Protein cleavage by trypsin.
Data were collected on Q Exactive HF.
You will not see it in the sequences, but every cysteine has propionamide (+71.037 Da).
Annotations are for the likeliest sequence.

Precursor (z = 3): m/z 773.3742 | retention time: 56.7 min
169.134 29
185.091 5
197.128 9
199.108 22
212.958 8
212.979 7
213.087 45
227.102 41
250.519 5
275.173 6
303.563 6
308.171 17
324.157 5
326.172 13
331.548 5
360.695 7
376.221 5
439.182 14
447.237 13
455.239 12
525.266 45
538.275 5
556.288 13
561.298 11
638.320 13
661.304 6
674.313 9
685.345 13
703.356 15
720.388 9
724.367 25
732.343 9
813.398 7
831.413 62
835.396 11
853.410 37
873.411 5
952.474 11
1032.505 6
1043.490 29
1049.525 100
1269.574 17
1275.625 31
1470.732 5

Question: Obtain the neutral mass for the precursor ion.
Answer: It comes to 2317.101 Da, via (m/z − 1.00728) × 3.

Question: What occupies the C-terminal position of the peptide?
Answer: Lysine (K).

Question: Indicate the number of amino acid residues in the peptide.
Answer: Its length is 20 residues.

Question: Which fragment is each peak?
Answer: y2+ 275.173, y3+ 376.221, y5+ 561.298, y6+ 724.367, y7+ 853.410, y8+ 952.474, y9+ 1049.525, y9++ 525.266, y11+ 1275.625, y11++ 638.320, b3+ 308.171, b4+ 455.239, b5+ 556.288, b6+ 703.356, b7+ 831.413, b9+ 1043.490, b11+ 1269.574, y7-H2O+ 835.396, y9-NH3+ 1032.505, y15-NH3++ 873.411, b5-H2O+ 538.275, b6-H2O+ 685.345, b7-H2O+ 813.398, internal PV-CO 169.134, internal PD-CO 185.091, internal PV 197.128, internal PE-CO 199.108, internal PD 213.087, internal PE 227.102, internal PEP 324.157, internal EPV 326.172, internal PDPE 439.182, internal PVEYGQ 674.313

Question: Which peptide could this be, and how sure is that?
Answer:
1) VAHFTFQPDPEPVEYGQTQK 0.99

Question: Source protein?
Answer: 2-oxoisovalerate dehydrogenase subunit beta, mitochondrial (BCKDHB, P21839), residues 51 to 70.